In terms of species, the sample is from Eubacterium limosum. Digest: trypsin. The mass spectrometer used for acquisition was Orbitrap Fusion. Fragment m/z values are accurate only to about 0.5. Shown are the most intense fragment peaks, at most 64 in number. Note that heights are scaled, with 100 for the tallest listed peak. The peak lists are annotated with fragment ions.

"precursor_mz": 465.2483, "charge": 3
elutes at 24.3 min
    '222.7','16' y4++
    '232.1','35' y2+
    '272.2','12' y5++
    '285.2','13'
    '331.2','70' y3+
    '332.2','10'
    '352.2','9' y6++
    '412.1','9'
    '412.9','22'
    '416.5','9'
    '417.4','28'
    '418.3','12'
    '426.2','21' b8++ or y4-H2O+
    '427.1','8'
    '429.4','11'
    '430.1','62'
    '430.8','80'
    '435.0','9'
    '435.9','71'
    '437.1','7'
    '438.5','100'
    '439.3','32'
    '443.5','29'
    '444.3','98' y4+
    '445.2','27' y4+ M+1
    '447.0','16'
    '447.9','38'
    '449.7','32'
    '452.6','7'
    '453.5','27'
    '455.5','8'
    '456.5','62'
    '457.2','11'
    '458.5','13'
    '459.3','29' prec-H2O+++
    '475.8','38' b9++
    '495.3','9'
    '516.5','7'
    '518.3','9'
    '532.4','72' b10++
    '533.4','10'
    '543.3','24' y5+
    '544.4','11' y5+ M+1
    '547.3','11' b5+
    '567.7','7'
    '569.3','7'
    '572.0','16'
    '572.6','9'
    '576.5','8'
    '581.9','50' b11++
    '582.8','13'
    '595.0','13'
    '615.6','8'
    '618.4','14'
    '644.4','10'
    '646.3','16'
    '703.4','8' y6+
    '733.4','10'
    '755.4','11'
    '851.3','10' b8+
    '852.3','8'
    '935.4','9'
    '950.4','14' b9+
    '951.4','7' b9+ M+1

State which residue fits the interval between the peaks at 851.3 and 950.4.
The residue matching the gap of 99.1 is valine (V), residue mass 99.1.

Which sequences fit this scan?
1) KFAAEGSC(cam)VIVGR (prob. 99%)

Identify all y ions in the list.
y2, y3, y4, y5 and y6.